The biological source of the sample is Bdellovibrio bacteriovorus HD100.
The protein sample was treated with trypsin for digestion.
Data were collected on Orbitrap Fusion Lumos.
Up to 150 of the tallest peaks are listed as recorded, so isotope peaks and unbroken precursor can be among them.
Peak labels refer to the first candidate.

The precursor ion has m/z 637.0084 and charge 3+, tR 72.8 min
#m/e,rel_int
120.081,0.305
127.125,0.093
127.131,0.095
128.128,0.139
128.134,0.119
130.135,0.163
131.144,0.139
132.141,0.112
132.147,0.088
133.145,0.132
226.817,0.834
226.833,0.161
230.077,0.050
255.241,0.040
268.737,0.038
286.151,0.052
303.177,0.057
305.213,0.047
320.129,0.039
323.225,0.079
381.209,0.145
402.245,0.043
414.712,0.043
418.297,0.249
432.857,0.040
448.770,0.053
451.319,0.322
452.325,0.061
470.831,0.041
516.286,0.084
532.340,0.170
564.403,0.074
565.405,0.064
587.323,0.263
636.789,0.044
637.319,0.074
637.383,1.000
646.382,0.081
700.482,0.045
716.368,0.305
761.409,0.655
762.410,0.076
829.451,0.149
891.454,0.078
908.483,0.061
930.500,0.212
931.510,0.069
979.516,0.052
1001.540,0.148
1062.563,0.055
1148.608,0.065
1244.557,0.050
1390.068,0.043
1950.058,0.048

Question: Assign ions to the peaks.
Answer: 120.081 imm(F); 127.125 reporter ion; 127.131 reporter ion; 128.128 reporter ion; 128.134 reporter ion; 130.135 reporter ion; 131.144 reporter ion; 132.141 reporter ion; 132.147 reporter ion; 133.145 reporter ion; 230.077 int. ND; 286.151 y2-NH3; 303.177 y2; 305.213 tag ion; 402.245 y3; 418.297 b1; 516.286 y4; 532.340 b2; 587.323 y5; 646.382 b3; 716.368 y6; 761.409 b4; 762.410 b4 iso1; 829.451 y7; 891.454 b5-NH3; 908.483 b5; 930.500 y8; 931.510 y8 iso1; 979.516 b6; 1001.540 y9; 1148.608 y10

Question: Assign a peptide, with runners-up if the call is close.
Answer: (tmtpro)-INNDFATLEANVQR - 0.99

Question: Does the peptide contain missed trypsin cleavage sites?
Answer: None.

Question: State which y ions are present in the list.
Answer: y2, y3, y4, y5, y6, y7, y8, y9 and y10.